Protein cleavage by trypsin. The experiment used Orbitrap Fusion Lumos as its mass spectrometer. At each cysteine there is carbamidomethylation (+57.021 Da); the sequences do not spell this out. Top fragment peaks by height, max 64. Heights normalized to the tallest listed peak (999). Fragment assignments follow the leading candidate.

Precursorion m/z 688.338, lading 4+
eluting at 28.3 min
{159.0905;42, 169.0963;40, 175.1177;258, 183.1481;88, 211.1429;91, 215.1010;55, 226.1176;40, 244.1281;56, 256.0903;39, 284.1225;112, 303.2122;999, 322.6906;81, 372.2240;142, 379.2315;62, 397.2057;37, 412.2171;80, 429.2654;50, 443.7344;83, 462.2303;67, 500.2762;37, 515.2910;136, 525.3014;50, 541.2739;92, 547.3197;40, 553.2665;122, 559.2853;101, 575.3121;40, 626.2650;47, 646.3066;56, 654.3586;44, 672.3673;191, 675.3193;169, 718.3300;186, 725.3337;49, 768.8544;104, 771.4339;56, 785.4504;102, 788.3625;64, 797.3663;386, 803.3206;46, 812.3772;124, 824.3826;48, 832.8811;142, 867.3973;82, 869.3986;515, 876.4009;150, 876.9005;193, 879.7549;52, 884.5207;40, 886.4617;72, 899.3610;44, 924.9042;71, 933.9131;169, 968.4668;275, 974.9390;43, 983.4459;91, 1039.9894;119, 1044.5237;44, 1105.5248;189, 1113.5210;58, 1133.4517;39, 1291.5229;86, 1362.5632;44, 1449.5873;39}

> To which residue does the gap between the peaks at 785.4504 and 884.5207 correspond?
For a gap of 99.0703, the match is valine (V), with residue mass 99.0684.

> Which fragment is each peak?
175.12 = y1 +R; 303.21 = y2 +K; 515.29 = y4 +PD; 675.32 = y5 +C; 812.38 = y6 +H; 869.40 = y7 +G; 968.47 = y8 +V; 1105.52 = y9 +H; 553.27 = y9(2+); 646.31 = y10(2+) +W; 718.33 = y12(2+) +GS; 768.85 = y13(2+) +T; 797.37 = y14(2+) +G; 832.88 = y15(2+) +A; 876.40 = y16(2+) +S; 933.91 = y17(2+) +D; 983.45 = y18(2+) +V; 1039.99 = y19(2+) +I; 1113.52 = y20(2+) +F; 879.75 = y24(3+); 211.14 = b2 +LP; 397.21 = b4 +AD; 525.30 = b5 +K; 672.37 = b6 +F; 785.45 = b7 +I; 884.52 = b8 +V; 500.28 = b9(2+) +D; 788.36 = y14-H2O(2+); 867.40 = y16-H2O(2+); 924.90 = y17-H2O(2+); 974.94 = y18-NH3(2+); 654.36 = b6-H2O; 183.15 = a2; 169.10 = int PA; 215.10 = int VD; 244.13 = int DK; 284.12 = int PAD; 412.22 = int PADK; 462.23 = int ADKF; 559.29 = int PADKF; 159.09 = imm. W; 876.90 = y16(2+) iso1

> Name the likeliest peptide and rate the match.
LPADKFIVDSAGTGSWHVGHCPDKR, probability 99%

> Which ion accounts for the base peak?
At m/z 303.2122: y2, corresponding to the last 2 residues (KR), charge 1+.

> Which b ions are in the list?
b2, b4, b5, b6, b7, b8 and b9.

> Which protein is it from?
protein-tyrosine-phosphatase (Fjoh_0006, A5FP29), residues 27 to 51.

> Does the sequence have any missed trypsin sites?
The count is 2, after K5 and K24.